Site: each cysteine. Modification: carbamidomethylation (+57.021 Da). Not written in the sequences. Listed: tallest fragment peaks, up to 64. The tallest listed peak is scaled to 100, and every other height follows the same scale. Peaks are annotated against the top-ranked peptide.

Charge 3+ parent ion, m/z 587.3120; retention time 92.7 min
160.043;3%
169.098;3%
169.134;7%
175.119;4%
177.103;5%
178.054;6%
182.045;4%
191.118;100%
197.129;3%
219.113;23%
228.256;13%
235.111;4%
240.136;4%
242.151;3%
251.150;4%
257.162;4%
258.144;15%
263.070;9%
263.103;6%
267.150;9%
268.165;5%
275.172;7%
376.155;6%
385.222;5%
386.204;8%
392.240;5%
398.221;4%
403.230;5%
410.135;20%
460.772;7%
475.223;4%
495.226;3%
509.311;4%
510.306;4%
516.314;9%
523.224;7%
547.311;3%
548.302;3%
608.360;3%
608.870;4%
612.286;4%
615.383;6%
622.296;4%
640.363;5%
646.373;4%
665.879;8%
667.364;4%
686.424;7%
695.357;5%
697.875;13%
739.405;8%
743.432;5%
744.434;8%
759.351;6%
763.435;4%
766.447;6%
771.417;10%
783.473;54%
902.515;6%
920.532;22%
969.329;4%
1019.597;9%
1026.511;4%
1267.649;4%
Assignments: internal PA (169.10), a2 (191.12), b2 (219.11), internal LQ (242.15), y2-H2O (257.16), y2-NH3 (258.14), internal DM[Oxidation] (263.07), internal FD (263.10), internal PAV (268.17), y2 (275.17), internal DM[Oxidation]I (376.16), y3-H2O (385.22), y3-NH3 (386.20), y7++ (392.24), y3 (403.23), internal FDM[Oxidation] (410.14), y8++ (460.77), internal DM[Oxidation]IV (475.22), internal PAVLQ (509.31), y9++ (510.31), y4 (516.31), internal FDM[Oxidation]I (523.22), y11-CH4SO++ (608.36), y5 (615.38), y11++ (640.36), y12-CH4SO++ (665.88), y6 (686.42), y12++ (697.88), y7-NH3 (766.45), y13++ (771.42), y7 (783.47), y8 (920.53), y9 (1019.60)
Leading candidate: AFFDM[Oxidation]IVHPAVLQQK
Est. probability: 99%
Other possibilities: nothing close
PTMs: oxidation on M5; Elemental formula: C82H126N20O21S; Calculated mass: 1758.9127 Da; Mass error: +0.8 ppm; Share of listed intensity explained: 73%; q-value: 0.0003; Protein: Vitellogenin-3-like (LOC112462905, A0A6J1QVR6); Position in protein: 274-288; Measured neutral mass: 1758.914 Da; Order not shown by the fragments: A1-F2, M5-I6, Q14-K15

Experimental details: The sample originates from Temnothorax nylanderi. The study asks how the cestode Anomotaenia brevis changes its ant intermediate host Temnothorax nylanderi, which lives longer and changes behaviour and colour when infected. Haemolymph proteomes of infected ants and uninfected ants were compared to find parasite-secreted proteins and shifts in host proteins. Haemolymph in ammonium bicarbonate, reduced (DTT), alkylated (iodoacetamide), LysC/trypsin digested, C18 StageTip; nanoLC 50 cm C18, 90 min gradient, Orbitrap Exploris 480 Top20 DDA with HCD. The peptides come from proteins digested with trypsin. The fragments were produced by HCD.